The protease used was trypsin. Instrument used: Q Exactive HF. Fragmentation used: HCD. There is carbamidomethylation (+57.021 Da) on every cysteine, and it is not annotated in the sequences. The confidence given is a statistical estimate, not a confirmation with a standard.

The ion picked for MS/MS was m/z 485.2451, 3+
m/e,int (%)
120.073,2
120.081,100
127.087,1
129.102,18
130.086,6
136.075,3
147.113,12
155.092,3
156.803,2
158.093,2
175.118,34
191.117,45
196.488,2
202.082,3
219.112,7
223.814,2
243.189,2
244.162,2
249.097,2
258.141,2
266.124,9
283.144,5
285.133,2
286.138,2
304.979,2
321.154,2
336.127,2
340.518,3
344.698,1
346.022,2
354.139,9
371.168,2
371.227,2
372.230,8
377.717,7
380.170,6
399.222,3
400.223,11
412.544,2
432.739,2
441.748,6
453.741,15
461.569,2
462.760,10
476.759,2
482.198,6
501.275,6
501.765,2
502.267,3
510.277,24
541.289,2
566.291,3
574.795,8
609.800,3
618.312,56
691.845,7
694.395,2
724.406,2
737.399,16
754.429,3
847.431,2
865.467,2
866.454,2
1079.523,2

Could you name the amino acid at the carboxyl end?
Arginine, R.

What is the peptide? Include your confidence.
{"AFSEHQPRPTQR": 0.99}

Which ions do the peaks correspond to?
120.08: Imm-F; 158.09: y1-NH3; 175.12: y1; 191.12: a2; 219.11: b2; 266.12: int. HQ; 336.13: int. SEH-H2O; 354.14: int. SEH; 377.72: y6^2; 412.54: y10^3; 432.74: y7-H2O^2; 441.75: y7^2; 461.57: y11^3; 482.20: int. SEHQ; 501.28: y4; 501.77: y8-NH3^2; 510.28: y8^2; 574.80: y9^2; 609.80: y10-NH3^2; 618.31: y10^2; 691.85: y11^2; 737.40: y6-NH3; 754.43: y6; 865.47: y7-NH3